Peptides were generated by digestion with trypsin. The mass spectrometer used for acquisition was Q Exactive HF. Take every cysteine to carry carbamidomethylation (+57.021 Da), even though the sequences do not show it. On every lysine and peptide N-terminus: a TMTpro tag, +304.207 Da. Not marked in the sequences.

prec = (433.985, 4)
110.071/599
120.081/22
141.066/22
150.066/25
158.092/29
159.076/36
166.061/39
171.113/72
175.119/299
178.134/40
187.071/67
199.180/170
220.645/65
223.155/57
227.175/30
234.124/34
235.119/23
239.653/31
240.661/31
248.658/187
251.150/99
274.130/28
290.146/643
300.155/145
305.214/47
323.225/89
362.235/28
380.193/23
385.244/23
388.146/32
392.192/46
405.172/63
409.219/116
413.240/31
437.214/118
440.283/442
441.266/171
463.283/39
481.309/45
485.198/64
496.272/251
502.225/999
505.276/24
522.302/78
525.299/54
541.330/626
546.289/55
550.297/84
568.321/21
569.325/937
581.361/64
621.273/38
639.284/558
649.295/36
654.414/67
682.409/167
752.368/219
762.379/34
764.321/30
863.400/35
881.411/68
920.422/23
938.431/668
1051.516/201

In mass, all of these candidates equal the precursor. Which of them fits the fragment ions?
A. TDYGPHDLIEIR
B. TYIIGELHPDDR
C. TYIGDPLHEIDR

Option: B; peptide: TYIIGELHPDDR.

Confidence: firm
Fragment matches: imm(H) = 110.071, y1-NH3 = 158.092, internal GE-CO = 159.076, internal IG = 171.113, y1 = 175.119, internal GE = 187.071, internal II-CO = 199.180, internal LH-CO = 223.155, internal II = 227.175, internal HP = 235.119, internal LH = 251.150, y2 = 290.146, internal IGE = 300.155, whole tag = 305.214, internal ELH = 380.193, y3-NH3 = 388.146, y3 = 405.172, internal IIGE = 413.240, internal GELH = 437.214, y4-NH3 = 485.198, y4 = 502.225, a2 = 541.330, b2 = 569.325, y5-H2O = 621.273, y5 = 639.284, a3 = 654.414, b3 = 682.409, y6 = 752.368, y7-H2O = 863.400, y7 = 881.411, y8-H2O = 920.422, y8 = 938.431, y9 = 1051.516